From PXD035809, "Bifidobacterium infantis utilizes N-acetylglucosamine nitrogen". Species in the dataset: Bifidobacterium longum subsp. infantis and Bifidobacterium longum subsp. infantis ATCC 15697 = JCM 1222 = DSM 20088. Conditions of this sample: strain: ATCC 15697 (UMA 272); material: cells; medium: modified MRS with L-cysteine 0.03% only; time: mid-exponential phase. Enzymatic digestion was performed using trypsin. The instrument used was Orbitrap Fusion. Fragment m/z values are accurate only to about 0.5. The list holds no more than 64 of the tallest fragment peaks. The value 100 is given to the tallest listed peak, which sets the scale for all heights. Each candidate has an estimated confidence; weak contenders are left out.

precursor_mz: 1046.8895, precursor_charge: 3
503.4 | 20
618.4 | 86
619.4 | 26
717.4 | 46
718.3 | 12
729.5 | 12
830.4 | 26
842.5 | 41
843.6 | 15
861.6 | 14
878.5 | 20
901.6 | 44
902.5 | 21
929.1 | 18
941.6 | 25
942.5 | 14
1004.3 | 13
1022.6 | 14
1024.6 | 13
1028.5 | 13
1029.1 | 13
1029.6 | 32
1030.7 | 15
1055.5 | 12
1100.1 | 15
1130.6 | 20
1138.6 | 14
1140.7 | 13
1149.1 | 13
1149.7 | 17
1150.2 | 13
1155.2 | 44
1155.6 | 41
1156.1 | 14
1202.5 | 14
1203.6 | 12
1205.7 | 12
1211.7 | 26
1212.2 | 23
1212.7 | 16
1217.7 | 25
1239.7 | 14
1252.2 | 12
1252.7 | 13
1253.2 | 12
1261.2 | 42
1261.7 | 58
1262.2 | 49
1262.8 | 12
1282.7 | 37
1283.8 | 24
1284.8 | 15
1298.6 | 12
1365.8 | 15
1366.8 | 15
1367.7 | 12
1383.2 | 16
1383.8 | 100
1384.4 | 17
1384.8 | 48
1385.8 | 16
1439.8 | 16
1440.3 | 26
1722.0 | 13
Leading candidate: AGADVTTLIVNNLTPAAVAESTQALVDEINK, secure
Mods: none; Elemental formula: C135H228N36O49; Precursor mass error: +0.3 ppm; Share of listed intensity explained: 66%; Backbone bonds with an ion: 17 of 30; Protein match: Phosphoribosylformylglycinamidine synthase (Blon_1941, B7GU65); Location: 1003-1033; Taxon: Bifidobacterium longum; Neutral mass: 3137.647 Da
Labelled peaks:
503.4 → y4
618.4 → y5
717.4 → y6
901.6 → y8
1029.6 → y9
1130.6 → y10
1217.7 → y11
878.5 → y17 2+
929.1 → y18 2+
1100.1 → y21 2+
1149.1 → y22 2+
1205.7 → y23 2+
1262.2 → y24 2+
729.5 → b8
842.5 → b9
941.6 → b10
1282.7 → b13
1383.8 → b14
1722.0 → b18
861.6 → b18 2+
1155.2 → b24 2+
1211.7 → b25 2+
1261.2 → b26 2+
1383.2 → b28 2+
1439.8 → b29 2+
1365.8 → b14-H2O
1366.8 → b14-NH3
1252.2 → b26-H2O 2+
1055.5 → b11 or b22 2+
619.4 → y5 13C
718.3 → y6 13C
843.6 → b9 13C
902.5 → y8 13C
942.5 → b10 13C
1030.7 → y9 13C
1283.8 → b13 13C
1367.7 → b14-NH3 13C